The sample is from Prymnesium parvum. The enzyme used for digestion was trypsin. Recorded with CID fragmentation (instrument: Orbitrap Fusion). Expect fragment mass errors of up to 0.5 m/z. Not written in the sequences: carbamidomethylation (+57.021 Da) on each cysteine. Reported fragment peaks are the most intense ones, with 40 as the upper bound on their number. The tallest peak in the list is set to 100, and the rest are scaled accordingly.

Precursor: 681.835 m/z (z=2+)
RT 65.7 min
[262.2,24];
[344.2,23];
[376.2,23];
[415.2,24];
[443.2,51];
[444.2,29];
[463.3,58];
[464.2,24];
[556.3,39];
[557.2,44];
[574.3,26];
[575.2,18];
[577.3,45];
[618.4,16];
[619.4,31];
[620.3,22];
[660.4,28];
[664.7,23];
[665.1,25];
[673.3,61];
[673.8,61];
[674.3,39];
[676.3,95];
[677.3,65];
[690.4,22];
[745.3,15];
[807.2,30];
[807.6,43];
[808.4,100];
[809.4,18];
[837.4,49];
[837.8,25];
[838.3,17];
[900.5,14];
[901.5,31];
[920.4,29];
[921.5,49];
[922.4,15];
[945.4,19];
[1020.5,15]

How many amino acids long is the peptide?
Its length is 13 residues.

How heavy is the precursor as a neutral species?
1361.655 Da, obtained as 2 × (m/z − 1.00728).

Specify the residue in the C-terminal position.
R (arginine).

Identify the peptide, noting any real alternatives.
* IDDVIMGGVSNSR: confident, 99%

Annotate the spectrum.
ion	m/z
y7	676.3
y4	463.3
b4	443.2
y8	807.6
b5	556.3
y6	619.4
y9	920.4
y4 13C	464.2
y2	262.2
a4	415.2
b3	344.2
y3	376.2
b9	900.5